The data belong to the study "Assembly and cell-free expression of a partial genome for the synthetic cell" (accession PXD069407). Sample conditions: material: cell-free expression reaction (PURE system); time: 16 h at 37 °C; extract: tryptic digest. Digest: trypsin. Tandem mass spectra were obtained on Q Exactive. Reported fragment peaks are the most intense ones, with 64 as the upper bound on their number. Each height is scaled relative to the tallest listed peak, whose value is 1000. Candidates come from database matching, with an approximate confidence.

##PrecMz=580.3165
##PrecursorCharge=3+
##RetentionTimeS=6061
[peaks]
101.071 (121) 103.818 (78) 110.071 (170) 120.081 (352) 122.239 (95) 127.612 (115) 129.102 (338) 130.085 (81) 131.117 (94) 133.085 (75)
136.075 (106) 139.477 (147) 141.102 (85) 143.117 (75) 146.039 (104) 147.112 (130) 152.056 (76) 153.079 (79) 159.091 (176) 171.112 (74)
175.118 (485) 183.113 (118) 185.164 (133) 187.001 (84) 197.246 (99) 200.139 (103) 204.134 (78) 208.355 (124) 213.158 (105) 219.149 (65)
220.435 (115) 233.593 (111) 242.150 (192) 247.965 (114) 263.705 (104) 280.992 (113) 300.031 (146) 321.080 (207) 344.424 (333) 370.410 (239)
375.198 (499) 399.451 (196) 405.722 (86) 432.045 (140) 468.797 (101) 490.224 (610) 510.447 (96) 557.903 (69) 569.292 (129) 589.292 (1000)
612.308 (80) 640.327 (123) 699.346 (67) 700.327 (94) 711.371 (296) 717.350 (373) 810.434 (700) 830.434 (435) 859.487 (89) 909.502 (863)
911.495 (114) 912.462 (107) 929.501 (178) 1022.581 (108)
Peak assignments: none
Shortlist: no peptide assigned